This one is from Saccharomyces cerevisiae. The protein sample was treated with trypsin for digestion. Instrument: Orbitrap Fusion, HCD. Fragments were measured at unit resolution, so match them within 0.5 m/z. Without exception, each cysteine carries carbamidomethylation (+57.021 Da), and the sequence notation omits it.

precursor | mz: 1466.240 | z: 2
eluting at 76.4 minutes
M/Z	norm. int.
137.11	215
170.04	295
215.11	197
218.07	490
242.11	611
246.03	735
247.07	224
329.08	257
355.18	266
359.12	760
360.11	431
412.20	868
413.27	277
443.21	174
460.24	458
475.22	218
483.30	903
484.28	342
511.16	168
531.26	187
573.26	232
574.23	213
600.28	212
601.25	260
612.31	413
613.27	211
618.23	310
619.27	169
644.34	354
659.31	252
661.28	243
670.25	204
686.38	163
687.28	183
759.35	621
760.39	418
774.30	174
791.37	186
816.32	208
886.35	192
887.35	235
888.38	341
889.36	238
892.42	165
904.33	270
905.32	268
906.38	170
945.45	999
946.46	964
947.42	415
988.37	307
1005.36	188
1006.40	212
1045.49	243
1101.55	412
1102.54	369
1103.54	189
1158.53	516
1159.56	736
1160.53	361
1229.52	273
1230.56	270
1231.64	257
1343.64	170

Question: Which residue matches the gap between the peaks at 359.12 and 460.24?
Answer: The gap comes to 101.12. The residue that fits is threonine (T), residue mass 101.05.

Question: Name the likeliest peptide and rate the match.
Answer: {"NMITGTSQADCAILIIAGGVGEFEAGISK(+8.01)": "very high"}

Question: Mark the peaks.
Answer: 945.45 y9 | 483.30 y5 | 412.20 y4 | 359.12 b3 | 246.03 b2 | 759.35 y7 | 242.11 y2 | 1158.53 y12 | 218.07 a2 | 460.24 b4 | 612.31 y6 | 1101.55 y11 | 484.28 y5 isotope | 888.38 y8 | 618.23 b6 | 413.27 y4 isotope | 1229.52 y13 | 904.33 b9 | 355.18 y3 | 601.25 b6-NH3 | 889.36 y8 isotope | 887.35 b9-NH3 | 137.11 y1-H2O | 600.28 b6-H2O | 613.27 y6 isotope | 816.32 b8-NH3 | 886.35 b9-H2O | 687.28 b7-H2O | 443.21 b4-NH3 | 1343.64 y27++

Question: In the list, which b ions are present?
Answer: b2, b3, b4, b6 and b9.